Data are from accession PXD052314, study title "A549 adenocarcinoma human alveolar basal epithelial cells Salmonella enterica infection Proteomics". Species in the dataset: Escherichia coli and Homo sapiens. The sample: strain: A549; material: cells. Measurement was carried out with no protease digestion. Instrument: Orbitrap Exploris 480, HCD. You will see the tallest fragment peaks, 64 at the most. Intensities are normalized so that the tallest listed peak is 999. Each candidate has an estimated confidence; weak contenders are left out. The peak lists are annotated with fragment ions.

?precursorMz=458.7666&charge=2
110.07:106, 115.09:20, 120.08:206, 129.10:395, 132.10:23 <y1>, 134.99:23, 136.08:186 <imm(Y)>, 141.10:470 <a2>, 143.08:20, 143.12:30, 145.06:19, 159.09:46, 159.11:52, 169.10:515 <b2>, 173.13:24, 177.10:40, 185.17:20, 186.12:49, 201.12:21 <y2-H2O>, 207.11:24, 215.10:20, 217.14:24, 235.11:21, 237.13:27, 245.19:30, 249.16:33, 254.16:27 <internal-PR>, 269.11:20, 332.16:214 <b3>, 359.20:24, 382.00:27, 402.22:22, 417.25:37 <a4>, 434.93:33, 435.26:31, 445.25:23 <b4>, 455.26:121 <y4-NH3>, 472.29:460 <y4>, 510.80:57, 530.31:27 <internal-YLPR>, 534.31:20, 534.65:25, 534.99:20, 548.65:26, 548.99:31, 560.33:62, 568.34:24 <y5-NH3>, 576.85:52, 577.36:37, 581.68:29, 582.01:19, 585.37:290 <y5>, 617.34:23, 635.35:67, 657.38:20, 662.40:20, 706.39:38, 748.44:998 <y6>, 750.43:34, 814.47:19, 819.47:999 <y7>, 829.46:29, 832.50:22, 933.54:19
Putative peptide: PAYLPRSL - very strong, 99%
Chemical formula: C43H69N11O11; Precursor mass error: +0.9 ppm; Source protein: Centrosomal protein of 97 kDa (CEP97, Q8IW35); Location: 165-172; Taxon: Homo sapiens; Order taken from the database: P5-S7